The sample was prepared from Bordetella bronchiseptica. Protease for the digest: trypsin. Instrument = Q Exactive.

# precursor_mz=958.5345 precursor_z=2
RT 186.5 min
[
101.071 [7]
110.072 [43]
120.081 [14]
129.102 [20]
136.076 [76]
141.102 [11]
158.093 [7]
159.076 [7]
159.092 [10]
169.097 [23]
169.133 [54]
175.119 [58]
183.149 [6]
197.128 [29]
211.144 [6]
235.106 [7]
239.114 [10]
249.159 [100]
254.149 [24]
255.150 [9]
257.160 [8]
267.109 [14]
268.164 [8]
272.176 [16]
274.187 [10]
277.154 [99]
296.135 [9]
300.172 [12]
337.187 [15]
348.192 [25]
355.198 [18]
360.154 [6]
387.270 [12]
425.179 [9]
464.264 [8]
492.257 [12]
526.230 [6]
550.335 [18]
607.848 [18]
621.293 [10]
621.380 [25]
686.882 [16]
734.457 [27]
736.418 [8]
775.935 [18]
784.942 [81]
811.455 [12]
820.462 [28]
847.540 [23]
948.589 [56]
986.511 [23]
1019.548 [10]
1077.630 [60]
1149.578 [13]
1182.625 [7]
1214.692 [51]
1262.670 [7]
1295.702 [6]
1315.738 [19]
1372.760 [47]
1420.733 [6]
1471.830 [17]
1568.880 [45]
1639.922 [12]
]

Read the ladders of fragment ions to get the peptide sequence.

The precursor, m/z 958.5345 with charge state 2+, has neutral mass 1915.054 Da.

y-ion series, C-terminus onward, starting at 19.018 (water plus a proton):
y1 175.119: +156.101 = R
y2 274.187: +99.068 = V
y3 387.270: +113.083 = L/I
y4 550.335: +163.065 = Y
y6 734.457: +184.122 = a gap that fits A + L/I (order open)
y7 847.540: +113.083 = L/I
y8 948.589: +101.049 = T
y9 1077.630: +129.041 = E
y10 1214.692: +137.062 = H
y11 1315.738: +101.046 = T
y12 1372.760: +57.022 = G
y13 1471.830: +99.070 = V
y14 1568.880: +97.050 = P
y15 1639.922: +71.042 = A
Final y -> MH+: 276.14 = a gap that fits L/I + Y (order open)

Take a proton (1.007) as the start and read the b series from the N-terminus:
b2 277.154: +276.147 = a gap that fits L/I + Y (order open)
b3 348.192: +71.038 = A
b(n) 1182.625: +834.433 = a stretch that the mass alone does not identify
b(n) 1295.702: +113.077 = L/I

Between the cleavages of b 1295.702 and y 550.335, by the precursor mass: 71.03 = A

Putting the steps together: <gap 276.147>APVGTHETLLAYLVR. This is not a full sequence. I and L are not distinguished.

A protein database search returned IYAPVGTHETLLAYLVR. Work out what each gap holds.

276.147 = IY (calculated 276.147)
Whole peptide: calculated 1915.057 Da, measured 1915.054.

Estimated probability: 99%
Marked peaks: y1+ at 175.119, y2+ at 274.187, y3+ at 387.270, y4+ at 550.335, y6+ at 734.457, y7+ at 847.540, y8+ at 948.589, y9+ at 1077.630, y10+ at 1214.692, y10++ at 607.848, y11+ at 1315.738, y12+ at 1372.760, y12++ at 686.882, y13+ at 1471.830, y13++ at 736.418, y14+ at 1568.880, y14++ at 784.942, y15+ at 1639.922, y15++ at 820.462, b2+ at 277.154, b3+ at 348.192, b11+ at 1182.625, b12+ at 1295.702, y1-NH3+ at 158.093, y2-NH3+ at 257.160, y14-H2O++ at 775.935, y15-H2O++ at 811.455, a2+ at 249.159, int. AP-CO at 141.102, int. GT at 159.076, int. AP at 169.097, int. PV-CO at 169.133, int. PV at 197.128, int. YA at 235.106, int. TH at 239.114, int. PVG at 254.149, int. HE at 267.109, int. APV at 268.164, int. GTH at 296.135, int. PVGT at 355.198, int. GTHE at 425.179, int. PVGTH at 492.257, imm H at 110.072, imm Y at 136.076